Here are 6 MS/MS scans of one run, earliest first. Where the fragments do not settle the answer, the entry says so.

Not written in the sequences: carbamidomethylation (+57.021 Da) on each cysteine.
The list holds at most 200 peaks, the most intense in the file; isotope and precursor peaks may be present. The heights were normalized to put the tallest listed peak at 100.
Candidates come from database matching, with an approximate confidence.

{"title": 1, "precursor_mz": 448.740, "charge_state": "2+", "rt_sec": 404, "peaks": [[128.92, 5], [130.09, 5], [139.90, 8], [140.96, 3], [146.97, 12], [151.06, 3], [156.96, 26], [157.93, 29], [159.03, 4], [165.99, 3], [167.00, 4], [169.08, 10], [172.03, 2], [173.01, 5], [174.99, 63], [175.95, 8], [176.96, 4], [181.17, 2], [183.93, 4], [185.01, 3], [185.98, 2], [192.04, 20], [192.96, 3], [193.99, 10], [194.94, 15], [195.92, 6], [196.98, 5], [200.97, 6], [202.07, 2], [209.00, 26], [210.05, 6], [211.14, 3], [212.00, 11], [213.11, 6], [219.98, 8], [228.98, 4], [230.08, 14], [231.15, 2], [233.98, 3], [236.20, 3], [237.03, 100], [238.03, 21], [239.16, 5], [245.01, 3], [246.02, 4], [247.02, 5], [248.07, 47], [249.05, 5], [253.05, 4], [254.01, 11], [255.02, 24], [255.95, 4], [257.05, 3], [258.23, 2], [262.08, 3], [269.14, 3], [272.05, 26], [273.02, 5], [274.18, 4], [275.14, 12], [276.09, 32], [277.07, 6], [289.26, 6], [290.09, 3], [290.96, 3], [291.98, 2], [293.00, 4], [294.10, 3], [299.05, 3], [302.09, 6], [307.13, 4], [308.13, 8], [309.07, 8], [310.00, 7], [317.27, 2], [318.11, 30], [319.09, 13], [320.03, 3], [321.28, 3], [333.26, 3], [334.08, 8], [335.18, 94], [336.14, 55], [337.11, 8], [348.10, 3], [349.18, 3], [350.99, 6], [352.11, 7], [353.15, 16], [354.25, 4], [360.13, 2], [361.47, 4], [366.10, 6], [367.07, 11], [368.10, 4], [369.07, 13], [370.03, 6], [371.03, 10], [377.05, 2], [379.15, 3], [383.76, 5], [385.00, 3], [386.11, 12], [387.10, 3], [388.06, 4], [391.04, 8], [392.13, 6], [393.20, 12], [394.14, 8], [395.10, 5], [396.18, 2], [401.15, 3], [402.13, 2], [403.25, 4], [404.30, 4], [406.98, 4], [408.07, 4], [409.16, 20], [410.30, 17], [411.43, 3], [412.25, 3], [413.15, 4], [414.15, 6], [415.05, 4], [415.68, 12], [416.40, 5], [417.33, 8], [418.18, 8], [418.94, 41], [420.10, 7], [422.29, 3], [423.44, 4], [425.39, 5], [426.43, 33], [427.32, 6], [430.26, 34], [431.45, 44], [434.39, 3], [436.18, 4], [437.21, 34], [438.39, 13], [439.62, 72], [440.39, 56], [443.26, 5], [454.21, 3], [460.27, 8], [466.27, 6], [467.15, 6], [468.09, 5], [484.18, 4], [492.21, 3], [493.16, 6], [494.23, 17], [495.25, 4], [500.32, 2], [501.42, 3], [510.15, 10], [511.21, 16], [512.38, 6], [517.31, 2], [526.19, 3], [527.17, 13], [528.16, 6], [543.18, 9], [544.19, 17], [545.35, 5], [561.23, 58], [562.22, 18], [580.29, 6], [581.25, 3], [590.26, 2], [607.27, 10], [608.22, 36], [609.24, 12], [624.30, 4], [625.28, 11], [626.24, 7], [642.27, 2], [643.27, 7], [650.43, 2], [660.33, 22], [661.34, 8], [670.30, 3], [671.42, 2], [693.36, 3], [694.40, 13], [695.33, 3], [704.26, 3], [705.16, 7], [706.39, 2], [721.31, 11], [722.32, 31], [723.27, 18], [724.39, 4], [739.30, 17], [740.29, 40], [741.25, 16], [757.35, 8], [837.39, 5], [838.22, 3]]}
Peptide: no reliable match

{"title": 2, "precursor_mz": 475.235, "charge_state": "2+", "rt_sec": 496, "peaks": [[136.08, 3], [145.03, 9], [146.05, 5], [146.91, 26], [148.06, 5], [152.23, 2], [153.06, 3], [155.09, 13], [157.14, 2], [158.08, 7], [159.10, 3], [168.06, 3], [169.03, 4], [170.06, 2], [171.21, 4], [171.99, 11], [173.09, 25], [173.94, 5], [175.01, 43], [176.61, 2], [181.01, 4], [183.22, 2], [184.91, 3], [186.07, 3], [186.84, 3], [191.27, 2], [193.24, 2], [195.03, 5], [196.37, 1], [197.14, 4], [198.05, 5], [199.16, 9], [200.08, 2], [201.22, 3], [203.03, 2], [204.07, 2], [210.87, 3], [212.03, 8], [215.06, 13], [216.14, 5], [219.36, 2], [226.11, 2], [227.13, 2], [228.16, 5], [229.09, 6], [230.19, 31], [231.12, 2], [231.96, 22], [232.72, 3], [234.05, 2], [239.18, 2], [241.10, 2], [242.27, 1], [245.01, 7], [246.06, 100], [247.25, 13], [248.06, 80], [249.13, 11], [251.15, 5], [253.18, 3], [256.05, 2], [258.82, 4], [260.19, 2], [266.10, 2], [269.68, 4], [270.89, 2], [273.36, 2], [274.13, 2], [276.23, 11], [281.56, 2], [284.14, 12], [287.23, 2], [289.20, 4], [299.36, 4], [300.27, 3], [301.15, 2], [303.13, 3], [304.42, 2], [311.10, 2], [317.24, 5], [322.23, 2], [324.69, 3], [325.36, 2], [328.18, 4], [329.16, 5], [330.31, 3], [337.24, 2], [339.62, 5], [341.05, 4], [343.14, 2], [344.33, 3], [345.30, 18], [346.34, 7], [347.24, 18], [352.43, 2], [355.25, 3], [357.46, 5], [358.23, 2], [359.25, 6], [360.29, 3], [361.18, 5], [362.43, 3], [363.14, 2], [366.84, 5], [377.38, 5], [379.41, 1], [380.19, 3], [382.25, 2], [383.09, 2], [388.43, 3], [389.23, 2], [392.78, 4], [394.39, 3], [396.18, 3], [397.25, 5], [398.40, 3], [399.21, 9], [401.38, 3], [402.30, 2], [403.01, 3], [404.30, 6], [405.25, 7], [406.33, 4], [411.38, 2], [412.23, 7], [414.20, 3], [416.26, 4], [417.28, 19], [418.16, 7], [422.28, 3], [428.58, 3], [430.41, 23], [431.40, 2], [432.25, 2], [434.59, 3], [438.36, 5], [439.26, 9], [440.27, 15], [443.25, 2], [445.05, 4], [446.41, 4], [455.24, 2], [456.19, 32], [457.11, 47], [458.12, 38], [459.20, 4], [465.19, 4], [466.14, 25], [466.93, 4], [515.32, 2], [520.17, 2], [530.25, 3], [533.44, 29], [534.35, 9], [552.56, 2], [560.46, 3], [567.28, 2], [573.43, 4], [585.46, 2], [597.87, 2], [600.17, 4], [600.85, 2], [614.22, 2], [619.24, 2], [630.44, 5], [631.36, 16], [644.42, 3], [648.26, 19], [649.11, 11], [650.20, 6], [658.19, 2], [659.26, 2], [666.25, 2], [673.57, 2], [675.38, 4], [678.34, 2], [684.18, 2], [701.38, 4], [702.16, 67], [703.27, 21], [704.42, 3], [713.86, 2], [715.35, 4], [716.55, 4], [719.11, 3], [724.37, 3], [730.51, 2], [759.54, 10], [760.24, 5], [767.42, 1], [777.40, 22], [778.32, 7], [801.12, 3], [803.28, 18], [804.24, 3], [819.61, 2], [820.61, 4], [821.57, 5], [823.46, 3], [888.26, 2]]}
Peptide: ATEDRETK
Match confidence: near certain
From protein: RNA-binding protein YhbY (yhbY, P0AGK6)
Position in protein: 52-59
Taxon: Escherichia coli
Termini: one end was not made by the enzyme
Fragment matches:
| m/z | ion |
|---|---|
| 145.03 | a2 |
| 146.91 | y1 |
| 155.09 | b2-H2O |
| 173.09 | b2 |
| 248.06 | y2 |
| 284.14 | b3-H2O |
| 399.21 | b4-H2O |
| 417.28 | b4 |
| 418.16 | b4 isotope |
| 466.14 | parent-H2O²⁺ |
| 533.44 | y4 |
| 534.35 | y4 isotope |
| 648.26 | y5 |
| 702.16 | b6 |
| 703.27 | b6 isotope |
| 777.40 | y6 |
| 778.32 | y6 isotope |
| 803.28 | b7 |
| 804.24 | b7 isotope |

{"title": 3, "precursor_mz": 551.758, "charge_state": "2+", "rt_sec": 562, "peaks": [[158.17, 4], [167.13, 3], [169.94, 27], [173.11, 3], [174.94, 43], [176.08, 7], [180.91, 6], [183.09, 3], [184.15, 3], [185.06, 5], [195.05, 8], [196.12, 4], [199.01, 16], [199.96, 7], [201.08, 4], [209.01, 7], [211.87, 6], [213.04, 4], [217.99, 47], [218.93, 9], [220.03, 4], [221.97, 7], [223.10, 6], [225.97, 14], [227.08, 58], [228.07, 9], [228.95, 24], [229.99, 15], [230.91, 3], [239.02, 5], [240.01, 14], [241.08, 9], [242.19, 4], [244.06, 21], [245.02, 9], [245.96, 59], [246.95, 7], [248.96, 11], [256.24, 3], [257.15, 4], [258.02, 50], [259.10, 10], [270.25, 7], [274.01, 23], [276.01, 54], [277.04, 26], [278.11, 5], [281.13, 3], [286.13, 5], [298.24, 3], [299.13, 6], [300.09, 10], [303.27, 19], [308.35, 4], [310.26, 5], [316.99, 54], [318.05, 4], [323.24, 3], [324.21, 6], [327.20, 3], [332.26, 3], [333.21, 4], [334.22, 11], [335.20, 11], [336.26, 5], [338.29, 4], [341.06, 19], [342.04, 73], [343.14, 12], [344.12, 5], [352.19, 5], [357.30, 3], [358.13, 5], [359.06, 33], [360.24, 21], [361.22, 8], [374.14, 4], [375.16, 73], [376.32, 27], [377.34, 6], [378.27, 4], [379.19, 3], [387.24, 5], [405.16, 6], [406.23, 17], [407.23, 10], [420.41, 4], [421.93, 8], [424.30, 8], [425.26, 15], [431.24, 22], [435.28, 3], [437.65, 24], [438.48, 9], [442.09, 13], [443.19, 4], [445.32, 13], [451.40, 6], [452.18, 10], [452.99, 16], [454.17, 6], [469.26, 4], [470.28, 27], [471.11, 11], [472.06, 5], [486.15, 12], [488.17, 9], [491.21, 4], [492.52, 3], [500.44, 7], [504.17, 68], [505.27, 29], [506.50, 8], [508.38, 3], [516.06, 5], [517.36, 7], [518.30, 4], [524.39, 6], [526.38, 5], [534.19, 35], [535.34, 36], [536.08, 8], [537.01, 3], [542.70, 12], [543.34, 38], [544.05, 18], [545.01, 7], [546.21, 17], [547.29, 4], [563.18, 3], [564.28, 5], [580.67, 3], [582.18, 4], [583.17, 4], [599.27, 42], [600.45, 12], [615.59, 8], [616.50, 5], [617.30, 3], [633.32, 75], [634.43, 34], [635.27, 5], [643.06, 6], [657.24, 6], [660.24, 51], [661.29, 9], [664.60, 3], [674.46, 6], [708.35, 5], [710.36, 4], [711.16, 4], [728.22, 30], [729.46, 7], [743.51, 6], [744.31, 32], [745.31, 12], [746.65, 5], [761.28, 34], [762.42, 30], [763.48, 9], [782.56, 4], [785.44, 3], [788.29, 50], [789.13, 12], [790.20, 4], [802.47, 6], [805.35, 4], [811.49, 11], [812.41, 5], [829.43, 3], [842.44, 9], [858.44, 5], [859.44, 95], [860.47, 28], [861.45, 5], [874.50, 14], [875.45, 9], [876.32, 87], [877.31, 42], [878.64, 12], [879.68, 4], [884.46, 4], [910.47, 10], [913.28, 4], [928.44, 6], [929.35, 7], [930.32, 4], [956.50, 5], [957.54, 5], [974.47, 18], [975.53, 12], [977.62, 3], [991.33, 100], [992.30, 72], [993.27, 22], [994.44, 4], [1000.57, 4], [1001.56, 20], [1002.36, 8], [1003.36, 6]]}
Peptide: not identified

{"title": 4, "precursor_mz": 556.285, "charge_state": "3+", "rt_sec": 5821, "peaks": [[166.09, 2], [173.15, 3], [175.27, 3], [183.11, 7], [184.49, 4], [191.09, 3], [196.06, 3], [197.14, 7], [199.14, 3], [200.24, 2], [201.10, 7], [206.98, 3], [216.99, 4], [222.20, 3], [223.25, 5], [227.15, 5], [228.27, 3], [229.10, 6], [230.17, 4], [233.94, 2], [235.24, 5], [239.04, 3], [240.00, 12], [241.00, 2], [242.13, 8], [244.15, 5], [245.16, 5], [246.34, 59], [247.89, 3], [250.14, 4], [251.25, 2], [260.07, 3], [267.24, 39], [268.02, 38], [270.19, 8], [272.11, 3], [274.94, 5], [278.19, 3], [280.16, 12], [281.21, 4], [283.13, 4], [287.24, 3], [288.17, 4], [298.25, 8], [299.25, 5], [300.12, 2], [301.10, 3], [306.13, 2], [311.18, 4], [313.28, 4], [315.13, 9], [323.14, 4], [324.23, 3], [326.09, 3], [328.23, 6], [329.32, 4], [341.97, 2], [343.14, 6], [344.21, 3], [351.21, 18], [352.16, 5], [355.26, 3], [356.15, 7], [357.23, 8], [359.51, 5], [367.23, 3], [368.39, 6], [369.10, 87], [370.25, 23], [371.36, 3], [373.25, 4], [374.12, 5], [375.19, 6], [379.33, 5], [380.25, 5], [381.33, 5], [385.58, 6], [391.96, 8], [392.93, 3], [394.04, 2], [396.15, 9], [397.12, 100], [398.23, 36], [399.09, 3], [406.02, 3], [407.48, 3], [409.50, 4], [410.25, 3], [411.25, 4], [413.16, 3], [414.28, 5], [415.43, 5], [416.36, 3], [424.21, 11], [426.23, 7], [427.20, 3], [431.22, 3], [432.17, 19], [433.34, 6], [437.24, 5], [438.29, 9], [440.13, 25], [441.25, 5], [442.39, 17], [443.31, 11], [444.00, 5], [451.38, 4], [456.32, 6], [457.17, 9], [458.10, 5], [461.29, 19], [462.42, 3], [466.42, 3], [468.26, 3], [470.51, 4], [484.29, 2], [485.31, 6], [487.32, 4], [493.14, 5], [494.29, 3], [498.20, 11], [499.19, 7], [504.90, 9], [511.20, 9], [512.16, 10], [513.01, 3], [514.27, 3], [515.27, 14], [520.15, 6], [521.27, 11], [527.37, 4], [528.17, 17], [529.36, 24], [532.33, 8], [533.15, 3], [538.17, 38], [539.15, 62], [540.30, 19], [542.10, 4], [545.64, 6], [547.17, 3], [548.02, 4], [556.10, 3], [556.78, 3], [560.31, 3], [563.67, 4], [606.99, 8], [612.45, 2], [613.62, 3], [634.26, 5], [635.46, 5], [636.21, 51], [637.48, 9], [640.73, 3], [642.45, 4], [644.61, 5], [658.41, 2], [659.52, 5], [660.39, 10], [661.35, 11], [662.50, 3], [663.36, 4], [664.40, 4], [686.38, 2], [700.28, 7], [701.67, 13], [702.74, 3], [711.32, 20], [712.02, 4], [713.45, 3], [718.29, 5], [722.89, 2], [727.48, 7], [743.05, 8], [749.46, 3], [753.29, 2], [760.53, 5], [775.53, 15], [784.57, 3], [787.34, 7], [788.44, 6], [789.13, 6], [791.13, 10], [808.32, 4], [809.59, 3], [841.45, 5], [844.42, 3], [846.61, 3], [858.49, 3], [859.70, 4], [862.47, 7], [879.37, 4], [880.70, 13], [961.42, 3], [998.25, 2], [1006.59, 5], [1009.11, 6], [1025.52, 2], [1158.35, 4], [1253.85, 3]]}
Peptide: VN[Ammonia-loss]AEYVEAFTKGEVK
Match confidence: likely
Fragment matches:
| m/z | ion |
|---|---|
| 197.14 | b2 |
| 240.00 | a3 |
| 246.34 | y2 |
| 357.23 | y3-H2O |
| 369.10 | a4 |
| 375.19 | y3 |
| 397.12 | b4 |
| 398.23 | b4 isotope |
| 424.21 | y11³⁺ |
| 432.17 | y4 |
| 433.34 | y4 isotope |
| 440.13 | y8²⁺ |
| 504.90 | y9²⁺ |
| 636.21 | y11²⁺ |
| 661.35 | y6 |
| 662.50 | y6 isotope |
| 711.32 | b13²⁺ |
| 775.53 | y14-H2O²⁺ |

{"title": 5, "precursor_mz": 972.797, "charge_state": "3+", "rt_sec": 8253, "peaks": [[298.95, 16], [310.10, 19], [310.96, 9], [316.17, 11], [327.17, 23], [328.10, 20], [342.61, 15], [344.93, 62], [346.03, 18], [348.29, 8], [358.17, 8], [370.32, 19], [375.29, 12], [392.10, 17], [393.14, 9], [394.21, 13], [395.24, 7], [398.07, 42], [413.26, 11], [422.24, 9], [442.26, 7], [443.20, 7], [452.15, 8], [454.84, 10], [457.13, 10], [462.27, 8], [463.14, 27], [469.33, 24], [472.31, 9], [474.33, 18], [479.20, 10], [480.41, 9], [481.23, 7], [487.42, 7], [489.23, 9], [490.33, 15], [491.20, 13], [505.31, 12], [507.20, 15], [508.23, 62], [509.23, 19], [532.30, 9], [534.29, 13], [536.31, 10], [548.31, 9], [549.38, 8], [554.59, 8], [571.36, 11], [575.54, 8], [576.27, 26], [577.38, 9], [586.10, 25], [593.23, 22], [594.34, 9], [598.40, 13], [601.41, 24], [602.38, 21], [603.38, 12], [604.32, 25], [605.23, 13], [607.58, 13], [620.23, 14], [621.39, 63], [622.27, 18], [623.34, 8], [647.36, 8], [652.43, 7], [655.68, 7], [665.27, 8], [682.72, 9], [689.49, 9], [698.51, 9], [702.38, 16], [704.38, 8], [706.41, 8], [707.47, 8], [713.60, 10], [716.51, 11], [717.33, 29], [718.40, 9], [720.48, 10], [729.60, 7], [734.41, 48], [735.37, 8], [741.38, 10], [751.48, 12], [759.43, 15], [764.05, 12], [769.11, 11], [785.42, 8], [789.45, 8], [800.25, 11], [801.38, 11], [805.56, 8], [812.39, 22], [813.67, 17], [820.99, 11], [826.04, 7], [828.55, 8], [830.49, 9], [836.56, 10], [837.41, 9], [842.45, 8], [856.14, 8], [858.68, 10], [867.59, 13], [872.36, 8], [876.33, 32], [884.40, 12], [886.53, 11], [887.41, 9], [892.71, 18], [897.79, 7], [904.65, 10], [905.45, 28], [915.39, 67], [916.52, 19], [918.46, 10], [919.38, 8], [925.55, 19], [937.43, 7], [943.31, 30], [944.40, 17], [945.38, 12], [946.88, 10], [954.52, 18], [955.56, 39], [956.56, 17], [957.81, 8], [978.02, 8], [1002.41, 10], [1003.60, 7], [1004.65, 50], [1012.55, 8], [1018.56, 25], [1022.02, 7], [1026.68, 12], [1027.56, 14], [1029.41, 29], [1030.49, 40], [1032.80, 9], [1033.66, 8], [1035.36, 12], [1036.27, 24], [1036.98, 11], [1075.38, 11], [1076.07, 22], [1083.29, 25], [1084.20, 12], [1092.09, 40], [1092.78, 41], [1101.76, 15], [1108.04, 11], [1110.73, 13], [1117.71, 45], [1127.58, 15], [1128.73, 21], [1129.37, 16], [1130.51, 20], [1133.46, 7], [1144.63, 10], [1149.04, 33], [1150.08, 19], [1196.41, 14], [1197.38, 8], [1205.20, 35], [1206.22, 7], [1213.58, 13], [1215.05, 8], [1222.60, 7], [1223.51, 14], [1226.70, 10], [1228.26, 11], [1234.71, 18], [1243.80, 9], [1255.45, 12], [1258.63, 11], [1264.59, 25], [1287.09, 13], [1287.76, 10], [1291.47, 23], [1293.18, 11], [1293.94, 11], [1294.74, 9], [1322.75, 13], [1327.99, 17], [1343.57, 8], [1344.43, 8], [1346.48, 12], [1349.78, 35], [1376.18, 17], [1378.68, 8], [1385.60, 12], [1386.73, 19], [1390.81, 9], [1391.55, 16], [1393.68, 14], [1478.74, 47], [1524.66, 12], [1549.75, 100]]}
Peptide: NDDYLILDAVNNQVYVNPTNEVIDK, carrying a calcium ion in place of two protons (+37.947 Da) at an undetermined site
Match confidence: very likely
From protein: Phosphoenolpyruvate-protein phosphotransferase (ptsI, P08839)
Position in protein: 214-238
Taxon: Escherichia coli
Fragment matches:
| m/z | ion |
|---|---|
| 344.93 | b3 |
| 375.29 | y3 |
| 474.33 | y4 |
| 508.23 | b4 |
| 509.23 | b4 isotope |
| 621.39 | b5 |
| 622.27 | b5 isotope |
| 717.33 | y6 |
| 718.40 | y6 isotope |
| 734.41 | b6 |
| 735.37 | b6 isotope |
| 764.05 | b13²⁺ |
| 915.39 | y8 |
| 916.52 | y8 isotope |
| 1012.55 | y9-NH3 |
| 1029.41 | y9 |
| 1092.09 | y19²⁺ |
| 1149.04 | y20²⁺ |
| 1205.20 | y21²⁺ |
| 1291.47 | y11 |
| 1385.60 | b24²⁺ |
| 1390.81 | y12 |

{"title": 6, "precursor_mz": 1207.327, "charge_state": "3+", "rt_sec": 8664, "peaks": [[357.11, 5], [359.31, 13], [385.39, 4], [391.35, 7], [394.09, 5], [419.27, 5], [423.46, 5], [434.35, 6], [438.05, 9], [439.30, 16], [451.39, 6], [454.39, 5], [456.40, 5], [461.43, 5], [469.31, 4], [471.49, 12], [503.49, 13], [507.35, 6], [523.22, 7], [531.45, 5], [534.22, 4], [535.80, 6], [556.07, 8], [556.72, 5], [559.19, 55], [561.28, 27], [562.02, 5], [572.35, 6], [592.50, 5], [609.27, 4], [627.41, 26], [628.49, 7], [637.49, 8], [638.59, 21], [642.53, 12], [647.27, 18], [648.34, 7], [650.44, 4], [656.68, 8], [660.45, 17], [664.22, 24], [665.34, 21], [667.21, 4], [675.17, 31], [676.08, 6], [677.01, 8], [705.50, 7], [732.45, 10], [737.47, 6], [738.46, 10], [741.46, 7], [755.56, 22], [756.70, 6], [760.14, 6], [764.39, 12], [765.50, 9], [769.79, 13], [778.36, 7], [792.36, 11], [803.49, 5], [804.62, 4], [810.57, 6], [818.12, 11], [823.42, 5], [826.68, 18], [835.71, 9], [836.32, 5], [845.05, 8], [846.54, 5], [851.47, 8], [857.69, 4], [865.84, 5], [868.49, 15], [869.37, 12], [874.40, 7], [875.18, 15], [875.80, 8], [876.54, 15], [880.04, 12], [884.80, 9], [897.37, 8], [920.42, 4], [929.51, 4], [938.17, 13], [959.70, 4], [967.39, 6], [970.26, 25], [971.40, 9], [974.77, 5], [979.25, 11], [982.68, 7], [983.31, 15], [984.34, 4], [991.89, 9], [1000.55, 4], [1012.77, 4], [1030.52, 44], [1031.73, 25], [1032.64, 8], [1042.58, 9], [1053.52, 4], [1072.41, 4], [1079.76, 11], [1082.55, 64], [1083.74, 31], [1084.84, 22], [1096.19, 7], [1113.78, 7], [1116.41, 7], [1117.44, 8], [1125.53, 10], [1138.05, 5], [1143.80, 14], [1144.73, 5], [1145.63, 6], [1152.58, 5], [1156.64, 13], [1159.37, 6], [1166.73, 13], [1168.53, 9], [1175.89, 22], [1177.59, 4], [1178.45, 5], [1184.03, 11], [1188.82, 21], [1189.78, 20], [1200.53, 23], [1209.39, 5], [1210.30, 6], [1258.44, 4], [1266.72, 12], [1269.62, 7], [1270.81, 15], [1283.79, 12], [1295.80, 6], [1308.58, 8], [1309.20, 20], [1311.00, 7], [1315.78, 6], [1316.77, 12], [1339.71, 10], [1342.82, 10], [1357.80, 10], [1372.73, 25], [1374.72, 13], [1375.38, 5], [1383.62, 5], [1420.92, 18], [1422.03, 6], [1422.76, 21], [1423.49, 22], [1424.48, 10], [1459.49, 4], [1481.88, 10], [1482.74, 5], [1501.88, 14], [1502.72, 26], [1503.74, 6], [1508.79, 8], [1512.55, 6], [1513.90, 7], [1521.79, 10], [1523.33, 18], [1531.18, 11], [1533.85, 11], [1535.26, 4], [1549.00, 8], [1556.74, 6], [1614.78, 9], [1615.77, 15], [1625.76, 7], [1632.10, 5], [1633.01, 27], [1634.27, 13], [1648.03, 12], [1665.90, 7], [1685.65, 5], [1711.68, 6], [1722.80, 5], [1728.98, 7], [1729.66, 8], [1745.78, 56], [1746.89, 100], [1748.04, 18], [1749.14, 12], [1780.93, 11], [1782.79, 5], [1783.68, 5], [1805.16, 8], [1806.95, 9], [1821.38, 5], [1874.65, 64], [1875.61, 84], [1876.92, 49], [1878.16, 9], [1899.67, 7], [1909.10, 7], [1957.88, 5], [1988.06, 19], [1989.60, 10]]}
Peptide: ITLQN[Deamidated]GKLNVPENPIIPYIEGDGIGVDVTPAMLK
Match confidence: toss-up
Other contenders: ITLQNGKLN[Deamidated]VPENPIIPYIEGDGIGVDVTPAMLK - toss-up
Same sequence; the site is what is uncertain.
From protein: Isocitrate dehydrogenase [NADP] (icd, P08200)
Position in protein: 14-47
Taxon: Escherichia coli
Fragment matches under the best match:
| m/z | ion |
|---|---|
| 559.19 | y5 |
| 660.45 | y6 |
| 851.47 | b8-H2O |
| 874.40 | y8 |
| 938.17 | y18²⁺ |
| 983.31 | b9 |
| 984.34 | b9 isotope |
| 1030.52 | y10 |
| 1082.55 | b10 |
| 1083.74 | b10 isotope |
| 1125.53 | y11-H2O |
| 1156.64 | y22²⁺ |
| 1200.53 | y12 |
| 1269.62 | y24²⁺ |
| 1295.80 | b24²⁺ |
| 1308.58 | b12 |
| 1372.73 | y14 |
| 1422.76 | b13 |
| 1501.88 | y15 or b14-H2O |
| 1502.72 | b14-NH3 |
| 1503.74 | b14-NH3 isotope |
| 1531.18 | b29²⁺ |
| 1614.78 | y16 |
| 1615.77 | b15-NH3 or b31²⁺ |
| 1633.01 | b15 |
| 1745.78 | b16 |
| 1874.65 | y18 |
| 1875.61 | y18 isotope |
| 1988.06 | y19 |

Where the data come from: The specimen is from Escherichia coli. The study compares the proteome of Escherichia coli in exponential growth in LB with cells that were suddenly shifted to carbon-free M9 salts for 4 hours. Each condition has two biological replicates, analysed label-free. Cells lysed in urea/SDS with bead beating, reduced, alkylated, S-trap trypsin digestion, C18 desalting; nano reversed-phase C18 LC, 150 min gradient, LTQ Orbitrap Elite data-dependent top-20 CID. Proteolysis was carried out with trypsin. Data were collected with CID fragmentation on LTQ Orbitrap Elite. Expect fragment mass errors of up to 0.5 m/z.